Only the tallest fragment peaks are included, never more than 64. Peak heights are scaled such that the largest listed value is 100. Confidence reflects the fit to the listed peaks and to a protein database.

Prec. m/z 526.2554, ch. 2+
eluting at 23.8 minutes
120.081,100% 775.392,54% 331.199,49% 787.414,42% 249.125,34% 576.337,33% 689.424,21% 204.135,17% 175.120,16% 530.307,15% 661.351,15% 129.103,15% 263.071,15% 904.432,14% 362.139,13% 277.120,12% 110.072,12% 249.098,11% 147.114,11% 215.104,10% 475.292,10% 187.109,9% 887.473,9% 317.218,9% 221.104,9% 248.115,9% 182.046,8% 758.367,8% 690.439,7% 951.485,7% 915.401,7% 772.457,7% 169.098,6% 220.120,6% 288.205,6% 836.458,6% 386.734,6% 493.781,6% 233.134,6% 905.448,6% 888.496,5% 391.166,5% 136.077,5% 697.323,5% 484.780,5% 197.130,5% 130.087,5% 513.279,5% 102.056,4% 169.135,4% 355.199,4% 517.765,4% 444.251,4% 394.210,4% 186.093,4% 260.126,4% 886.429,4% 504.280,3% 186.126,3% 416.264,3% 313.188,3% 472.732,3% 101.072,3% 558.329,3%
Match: FENMNQIR, probability 0.99
Modifications: none; Formula: C44H70N14O14S; Theoretical neutral mass: 1050.4917 Da; Error: +4.4 ppm; Species: Saccharomyces cerevisiae; Measured neutral mass: 1050.496 Da
Marked peaks: y1 175.120, y2 288.205, y3 416.264, y4 530.307, y5 661.351, y6 775.392, y7 904.432, b2 277.120, b3 391.166, y4-NH3 513.279, y6-NH3 758.367, y7-H2O 886.429, a2 249.125, imm. Q 101.072, imm. E 102.056, imm. F 120.081
Apparently also in the isolation window: VDM(ox)ITGTLGK (2+), giving y1 147.114, y2 204.135, b2 215.104, y3 317.218, b3 362.139, y5 475.292, y6 576.337, y7 689.424, y8 836.458, y9 951.485

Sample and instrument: Source organism: Saccharomyces cerevisiae. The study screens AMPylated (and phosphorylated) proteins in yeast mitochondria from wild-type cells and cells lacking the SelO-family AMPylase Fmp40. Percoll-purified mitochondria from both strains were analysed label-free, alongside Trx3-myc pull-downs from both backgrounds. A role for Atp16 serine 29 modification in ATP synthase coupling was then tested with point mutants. Conditions of this sample: material: mitochondria; genotype: fmp40 deletion; method: Orbitrap Exploris 480, DDA positive mode. Protease: trypsin. Fragmentation technique: HCD.